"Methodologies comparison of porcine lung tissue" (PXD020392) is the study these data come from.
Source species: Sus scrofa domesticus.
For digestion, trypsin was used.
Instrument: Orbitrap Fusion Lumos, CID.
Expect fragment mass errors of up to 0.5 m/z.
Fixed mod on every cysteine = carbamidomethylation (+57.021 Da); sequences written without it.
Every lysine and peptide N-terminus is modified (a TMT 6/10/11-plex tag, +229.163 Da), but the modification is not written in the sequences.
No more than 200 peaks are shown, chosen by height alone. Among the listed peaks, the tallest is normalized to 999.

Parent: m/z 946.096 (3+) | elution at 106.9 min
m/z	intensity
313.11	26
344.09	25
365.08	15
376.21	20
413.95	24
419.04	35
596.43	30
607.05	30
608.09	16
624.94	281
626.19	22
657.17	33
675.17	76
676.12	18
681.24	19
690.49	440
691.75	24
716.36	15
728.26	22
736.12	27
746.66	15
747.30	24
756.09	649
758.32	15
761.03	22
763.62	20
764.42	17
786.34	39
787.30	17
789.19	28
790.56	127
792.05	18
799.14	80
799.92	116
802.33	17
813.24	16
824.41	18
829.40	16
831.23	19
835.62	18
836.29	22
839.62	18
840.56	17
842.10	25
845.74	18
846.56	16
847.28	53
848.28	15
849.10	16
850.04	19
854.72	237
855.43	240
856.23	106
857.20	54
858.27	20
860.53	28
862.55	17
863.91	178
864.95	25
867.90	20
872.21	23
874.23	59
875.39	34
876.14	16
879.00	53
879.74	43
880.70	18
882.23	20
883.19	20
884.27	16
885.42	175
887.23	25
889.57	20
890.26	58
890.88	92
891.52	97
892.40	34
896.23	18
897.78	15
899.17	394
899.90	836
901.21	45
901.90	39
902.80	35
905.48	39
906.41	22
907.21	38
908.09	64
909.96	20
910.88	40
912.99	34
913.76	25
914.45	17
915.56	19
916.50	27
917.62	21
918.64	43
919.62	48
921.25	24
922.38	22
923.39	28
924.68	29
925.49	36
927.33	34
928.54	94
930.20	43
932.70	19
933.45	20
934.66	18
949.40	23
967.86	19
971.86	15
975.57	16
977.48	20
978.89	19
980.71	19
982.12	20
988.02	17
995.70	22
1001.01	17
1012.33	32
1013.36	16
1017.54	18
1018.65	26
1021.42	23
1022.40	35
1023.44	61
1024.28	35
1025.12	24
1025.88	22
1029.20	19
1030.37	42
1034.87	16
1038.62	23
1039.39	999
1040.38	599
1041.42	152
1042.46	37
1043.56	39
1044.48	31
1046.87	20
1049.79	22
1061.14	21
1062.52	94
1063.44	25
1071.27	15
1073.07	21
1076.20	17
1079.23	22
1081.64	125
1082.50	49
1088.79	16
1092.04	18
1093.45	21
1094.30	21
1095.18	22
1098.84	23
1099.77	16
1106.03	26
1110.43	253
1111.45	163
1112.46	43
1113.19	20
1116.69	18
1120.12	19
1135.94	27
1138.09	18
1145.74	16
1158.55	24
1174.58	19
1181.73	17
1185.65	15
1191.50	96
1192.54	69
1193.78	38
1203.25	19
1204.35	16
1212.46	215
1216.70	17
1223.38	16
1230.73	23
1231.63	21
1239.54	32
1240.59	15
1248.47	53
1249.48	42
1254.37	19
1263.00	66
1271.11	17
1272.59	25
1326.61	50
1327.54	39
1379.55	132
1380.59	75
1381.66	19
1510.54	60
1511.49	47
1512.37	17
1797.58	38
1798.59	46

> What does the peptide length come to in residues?
The peptide has 23 residues.

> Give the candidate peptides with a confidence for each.
NPTDEYLEGMMSEAPGPINFTM[Oxidation]F
Probability correct: 0.99

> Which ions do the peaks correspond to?
- y2, 313.11
- y5, 675.17
- y7, 885.42
- y9, 1039.39
- y10, 1110.43
- y11, 1239.54
- y12, 1326.61
- b1, 344.09
- b5, 786.34
- b6, 949.40
- b7, 1062.52
- b8, 1191.50
- b9, 1248.47
- b9²⁺, 624.94
- b10, 1379.55
- b10²⁺, 690.49
- b11, 1510.54
- b11²⁺, 756.09
- b12²⁺, 799.14
- b13²⁺, 863.91
- b14²⁺, 899.17
- b18²⁺, 1081.64
- b20²⁺, 1212.46
- y9-H2O, 1021.42
- y9-NH3, 1022.40
- y10-NH3, 1093.45
- b12-H2O²⁺, 790.56
- b13-H2O²⁺, 854.72
- b14-H2O²⁺ or b14-NH3²⁺, 890.88
- y5 13C, 676.12
- b5 13C, 787.30
- y9 13C, 1040.38
- b7 13C, 1063.44
- y10 13C, 1111.45
- b8 13C, 1192.54
- y11 13C, 1240.59
- b9 13C, 1249.48
- y12 13C, 1327.54
- b10 13C, 1380.59
- b11 13C, 1511.49

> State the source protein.
Myosin regulatory light polypeptide 9 (MYL9, P29269), residues 64 to 86; the same sequence is also encoded elsewhere (other genes: 1).